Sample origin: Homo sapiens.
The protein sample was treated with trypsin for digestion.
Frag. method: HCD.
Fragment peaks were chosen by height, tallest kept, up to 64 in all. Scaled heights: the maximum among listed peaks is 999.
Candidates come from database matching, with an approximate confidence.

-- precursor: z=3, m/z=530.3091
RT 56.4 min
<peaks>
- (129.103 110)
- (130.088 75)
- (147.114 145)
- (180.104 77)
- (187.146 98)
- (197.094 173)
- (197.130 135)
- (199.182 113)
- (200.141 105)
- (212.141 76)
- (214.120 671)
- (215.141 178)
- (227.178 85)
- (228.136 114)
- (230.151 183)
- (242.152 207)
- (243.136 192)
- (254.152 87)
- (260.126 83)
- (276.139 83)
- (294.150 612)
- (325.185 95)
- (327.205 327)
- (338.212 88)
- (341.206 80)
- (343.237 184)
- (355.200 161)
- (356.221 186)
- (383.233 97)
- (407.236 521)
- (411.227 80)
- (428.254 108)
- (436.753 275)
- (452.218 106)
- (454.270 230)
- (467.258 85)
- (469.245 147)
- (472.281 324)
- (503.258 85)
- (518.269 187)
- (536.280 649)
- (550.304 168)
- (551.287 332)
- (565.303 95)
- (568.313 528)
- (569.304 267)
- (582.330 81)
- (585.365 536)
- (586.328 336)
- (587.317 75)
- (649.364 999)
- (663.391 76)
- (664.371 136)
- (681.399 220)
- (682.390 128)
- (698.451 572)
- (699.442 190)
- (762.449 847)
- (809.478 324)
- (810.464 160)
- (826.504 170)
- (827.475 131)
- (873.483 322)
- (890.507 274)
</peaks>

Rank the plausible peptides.
VNLTGTIQLLEIM[Oxidation]K
Probability: 99%

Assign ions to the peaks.
129.10 (y1-H2O), 130.09 (y1-NH3), 147.11 (y1), 187.15 (int LT-CO), 197.09 (b2-NH3), 197.13 (int LT-H2O), 199.18 (int LL-CO), 200.14 (int NL-CO), 214.12 (b2), 215.14 (int LT), 227.18 (int LL), 228.14 (int NL), 230.15 (y2-CH4SO), 242.15 (int IQ), 243.14 (int LE), 260.13 (int TGT), 276.14 (y2-H2O), 294.15 (y2), 325.19 (y5^2), 327.21 (b3), 338.21 (int LLE-H2O), 343.24 (y3-CH4SO), 356.22 (int LLE), 407.24 (y3), 411.23 (b4-NH3), 428.25 (b4), 436.75 (y7-H2O^2), 472.28 (y4-CH4SO), 503.26 (int LEIM[Oxidation]), 518.27 (y4-H2O), 536.28 (y4), 568.31 (b6-H2O), 585.37 (y5-CH4SO), 586.33 (b6), 649.36 (y5), 681.40 (b7-H2O), 698.45 (y6-CH4SO), 762.45 (y6), 827.48 (b8), 873.48 (y7-NH3), 890.51 (y7)

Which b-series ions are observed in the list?
b2, b3, b4, b6 and b8.

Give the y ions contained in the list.
y1, y2, y3, y4, y5, y6 and y7.

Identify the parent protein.
UDP-glucose 4-epimerase (GALE, Q14376), residues 107 to 120.

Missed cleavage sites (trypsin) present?
Zero missed sites.